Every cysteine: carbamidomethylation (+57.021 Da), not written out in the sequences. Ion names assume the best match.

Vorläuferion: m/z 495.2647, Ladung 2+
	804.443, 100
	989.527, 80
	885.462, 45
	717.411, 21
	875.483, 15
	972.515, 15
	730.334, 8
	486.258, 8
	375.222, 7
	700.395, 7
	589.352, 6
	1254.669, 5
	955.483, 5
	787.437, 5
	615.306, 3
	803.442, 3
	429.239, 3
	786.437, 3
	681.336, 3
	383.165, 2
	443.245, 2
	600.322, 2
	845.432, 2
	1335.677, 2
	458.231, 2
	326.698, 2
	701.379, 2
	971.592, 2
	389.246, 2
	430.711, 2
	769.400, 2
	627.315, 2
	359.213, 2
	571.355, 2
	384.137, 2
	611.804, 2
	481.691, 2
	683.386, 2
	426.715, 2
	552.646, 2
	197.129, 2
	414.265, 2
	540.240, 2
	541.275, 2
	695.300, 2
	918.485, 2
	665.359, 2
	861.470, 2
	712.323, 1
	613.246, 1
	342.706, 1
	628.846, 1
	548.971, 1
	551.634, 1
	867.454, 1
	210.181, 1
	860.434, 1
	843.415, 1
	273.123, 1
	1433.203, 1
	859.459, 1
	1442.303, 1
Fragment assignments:
* 375.22 = y3
* 589.35 = y4
* 717.41 = y5
* 359.21 = y5²⁺
* 804.44 = y6
* 875.48 = y7
* 273.12 = b3
* 615.31 = b5
* 730.33 = b6
* 843.42 = b7
* 700.40 = y5-NH3
* 786.44 = y6-H2O
* 429.24 = y7-H2O²⁺
* 383.17 = b4-H2O
* 712.32 = b6-H2O
* 486.26 = precursor-H2O²⁺
* 989.53 = precursor
* 443.25 = int K[+86.0368]DI
ID: NASQK[+86.0368]DIK, probability 0.90
Formula: C41H72N12O16; Monoisotopic mass: 988.5189 Da; Precursor mass error: -4.1 ppm; Matched intensity: 66%; Bond coverage: 7 of 7; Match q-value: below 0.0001; Organism: Mus musculus; Precursor neutral mass: 988.515 Da; Residues the ladder does not order: none

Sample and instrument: The sample material stems from Mus musculus. Sample conditions: material: kidney. Cleavage enzyme: trypsin. The spectra were recorded on timsTOF Pro. Fragment peaks have been charge-reduced to 1+ wherever their charge could be determined.